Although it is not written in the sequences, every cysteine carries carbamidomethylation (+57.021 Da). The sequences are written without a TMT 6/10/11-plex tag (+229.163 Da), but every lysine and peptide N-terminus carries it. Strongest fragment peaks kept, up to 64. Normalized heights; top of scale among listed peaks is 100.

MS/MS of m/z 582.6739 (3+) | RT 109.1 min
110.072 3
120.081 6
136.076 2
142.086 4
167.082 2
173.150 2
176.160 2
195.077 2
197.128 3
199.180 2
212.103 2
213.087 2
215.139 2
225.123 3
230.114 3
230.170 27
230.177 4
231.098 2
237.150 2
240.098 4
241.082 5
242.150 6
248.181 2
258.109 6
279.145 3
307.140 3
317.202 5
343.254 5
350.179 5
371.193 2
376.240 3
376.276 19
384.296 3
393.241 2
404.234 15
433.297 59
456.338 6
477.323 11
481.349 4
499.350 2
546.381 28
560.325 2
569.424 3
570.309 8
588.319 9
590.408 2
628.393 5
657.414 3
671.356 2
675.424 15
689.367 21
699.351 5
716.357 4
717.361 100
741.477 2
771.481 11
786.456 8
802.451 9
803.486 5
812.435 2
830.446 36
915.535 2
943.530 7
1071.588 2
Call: SSPSEILQELGK
Match confidence: 0.99
PTMs: only the fixed ones | Calculated monoisotopic mass: 1744.9977 Da | Explained intensity: 77% | Backbone bonds with an ion: 10 of 11 | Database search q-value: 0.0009 | From protein: Glutaminase kidney isoform, mitochondrial (GLS, O94925) | Location: 74-85 | Neutral mass: 1745.000 Da | Specificity: one end was not made by the enzyme | Order not fixed by the main ion series: P3-S4
Peak identities: 717.361 b5, 433.297 y2, 830.446 b6, 546.381 y3, 230.170 cleaved tag, 689.367 a5, 376.276 y1, 404.234 b2, 675.424 y4, 588.319 b4, 802.451 a6, 570.309 b4-H2O, 786.456 y5-NH3, 943.530 b7, 258.109 QE internal, 242.150 LQ internal, 803.486 y5, 699.351 b5-H2O, 317.202 b1, 240.098 QE-H2O internal, 230.114 QE-CO internal, 376.240 a2, 657.414 y4-H2O, 560.325 a4, 371.193 LQE internal, 915.535 a7, 1071.588 b8, 393.241 y5-H2O^2, 812.435 b6-H2O

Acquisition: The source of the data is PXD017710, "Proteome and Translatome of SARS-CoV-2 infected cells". Origin (species): Homo sapiens. Sample details: run type: fraction series; material: cells; fraction: 5. Digestion of the proteins employed trypsin. Instrument = Q Exactive HF; fragmentation = HCD.